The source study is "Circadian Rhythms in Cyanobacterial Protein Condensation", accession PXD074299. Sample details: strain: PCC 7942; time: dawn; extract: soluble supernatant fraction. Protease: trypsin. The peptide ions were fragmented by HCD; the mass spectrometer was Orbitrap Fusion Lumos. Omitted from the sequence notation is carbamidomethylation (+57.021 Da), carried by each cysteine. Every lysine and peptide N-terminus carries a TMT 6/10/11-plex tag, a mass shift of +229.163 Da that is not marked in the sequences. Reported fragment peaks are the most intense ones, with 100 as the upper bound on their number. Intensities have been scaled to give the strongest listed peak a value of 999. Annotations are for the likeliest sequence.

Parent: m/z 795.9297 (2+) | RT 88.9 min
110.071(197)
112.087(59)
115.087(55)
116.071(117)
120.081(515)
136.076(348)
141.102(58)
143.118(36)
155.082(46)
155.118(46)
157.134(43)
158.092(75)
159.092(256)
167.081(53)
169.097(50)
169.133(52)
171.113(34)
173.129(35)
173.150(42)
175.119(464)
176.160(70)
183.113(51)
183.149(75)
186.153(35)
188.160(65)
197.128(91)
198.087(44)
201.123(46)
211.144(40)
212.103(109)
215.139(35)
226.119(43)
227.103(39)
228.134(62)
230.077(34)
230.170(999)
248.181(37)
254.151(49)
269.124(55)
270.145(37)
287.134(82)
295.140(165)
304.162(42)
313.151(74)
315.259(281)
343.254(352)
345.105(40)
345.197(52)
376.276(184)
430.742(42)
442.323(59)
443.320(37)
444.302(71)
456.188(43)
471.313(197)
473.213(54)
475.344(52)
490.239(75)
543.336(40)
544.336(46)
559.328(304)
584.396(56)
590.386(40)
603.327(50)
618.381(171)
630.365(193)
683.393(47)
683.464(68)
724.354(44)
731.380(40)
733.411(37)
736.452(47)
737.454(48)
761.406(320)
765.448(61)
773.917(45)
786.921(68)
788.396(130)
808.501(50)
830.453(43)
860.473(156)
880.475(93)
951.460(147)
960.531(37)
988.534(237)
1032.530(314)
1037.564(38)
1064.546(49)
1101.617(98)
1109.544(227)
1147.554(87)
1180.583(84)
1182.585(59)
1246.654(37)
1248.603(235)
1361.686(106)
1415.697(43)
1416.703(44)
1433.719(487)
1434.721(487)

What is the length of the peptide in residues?
Length: 11 residues.

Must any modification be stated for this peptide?
Nope.

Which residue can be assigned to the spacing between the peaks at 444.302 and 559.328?
That is a gap of 115.026, so it matches aspartate (D) (residue mass 115.027).

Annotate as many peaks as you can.
whole tag at 230.170, y_1+ at 175.119, b_1+ at 343.254, b_5+ at 761.406, y_8+ at 1032.530, b_3+ at 559.328, a_1+ at 315.259, W immonium at 159.092, b_7+ at 988.534, y_10+ at 1248.603, b_4+ at 630.365, b_6+ at 860.473, b_8+ at 1101.617, y_9+ at 1147.554, y_2-NH3+ at 287.134, y_1-NH3+ at 158.092, y_3+ at 490.239, b_2+ at 444.302, parent-H2O++ at 786.921, R-NH3 immonium at 112.087, y_3-NH3+ at 473.213, y_4+ at 603.327, y_6+ at 830.453, y_2+ at 304.162, y_5+ at 731.380, a_5+ at 733.411, a_7+ at 960.531

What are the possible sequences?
{"LTDAMVQLWER": "99%"}

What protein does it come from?
Uncharacterized protein (Synpcc7942_2465, Q31KC4), residues 14 to 24 (not unique: other genes encoding it, 1).

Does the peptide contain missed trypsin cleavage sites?
No missed cleavages.